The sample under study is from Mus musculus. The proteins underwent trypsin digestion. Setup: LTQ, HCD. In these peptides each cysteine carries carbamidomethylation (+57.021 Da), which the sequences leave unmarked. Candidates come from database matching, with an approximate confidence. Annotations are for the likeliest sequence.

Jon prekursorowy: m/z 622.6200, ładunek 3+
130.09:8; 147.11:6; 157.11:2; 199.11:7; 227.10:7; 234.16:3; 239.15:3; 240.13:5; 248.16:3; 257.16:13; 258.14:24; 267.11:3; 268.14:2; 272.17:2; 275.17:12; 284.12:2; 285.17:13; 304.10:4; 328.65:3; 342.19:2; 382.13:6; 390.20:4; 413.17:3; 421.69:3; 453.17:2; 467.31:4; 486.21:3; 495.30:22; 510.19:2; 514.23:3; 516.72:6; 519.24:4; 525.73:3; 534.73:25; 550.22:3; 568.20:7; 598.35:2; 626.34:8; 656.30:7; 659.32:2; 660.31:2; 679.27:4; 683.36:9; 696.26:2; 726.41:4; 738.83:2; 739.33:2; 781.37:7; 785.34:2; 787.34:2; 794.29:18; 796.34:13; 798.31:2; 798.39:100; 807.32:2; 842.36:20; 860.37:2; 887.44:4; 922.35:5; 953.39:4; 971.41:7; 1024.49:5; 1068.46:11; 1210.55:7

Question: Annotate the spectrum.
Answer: 147.11 = y(1), 275.17 = y(2), 390.20 = y(3), 519.24 = y(4), 656.30 = y(5), 328.65 = y(5)^2+, 785.34 = y(6), 842.36 = y(7), 421.69 = y(7)^2+, 971.41 = y(8), 486.21 = y(8)^2+, 1068.46 = y(9), 534.73 = y(9)^2+, 285.17 = b(2), 495.30 = b(4), 248.16 = b(4)^2+, 626.34 = b(5), 683.36 = b(6), 342.19 = b(6)^2+, 798.39 = b(7), 1024.49 = b(9), 1210.55 = b(11), 738.83 = b(13)^2+, 796.34 = b(14)^2+, 860.37 = b(15)^2+, 130.09 = y(1)-17, 257.16 = y(2)-18, 258.14 = y(2)-17, 413.17 = y(7)-17^2+, 953.39 = y(8)-18, 525.73 = y(9)-18^2+, 268.14 = b(2)-17, 239.15 = b(4)-18^2+, 781.37 = b(7)-17, 787.34 = b(14)-18^2+, 467.31 = a(4), 598.35 = a(5), 199.11 = PE-28 internal, 227.10 = PE internal, 267.11 = EH internal, 284.12 = PEG internal, 304.10 = MGD internal, 382.13 = HED internal, 453.17 = EGEH internal, 510.19 = HEDQ internal, 514.23 = PLMGD internal, 550.22 = PEGEH internal, 679.27 = PEGEHE internal, 739.33 = b(13)^2+ 13C

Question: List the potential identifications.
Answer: RQPLMGDPEGEHEDQK (prob. 0.99)

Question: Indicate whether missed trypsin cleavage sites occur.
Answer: Yes; the enzyme missed 1, after R1.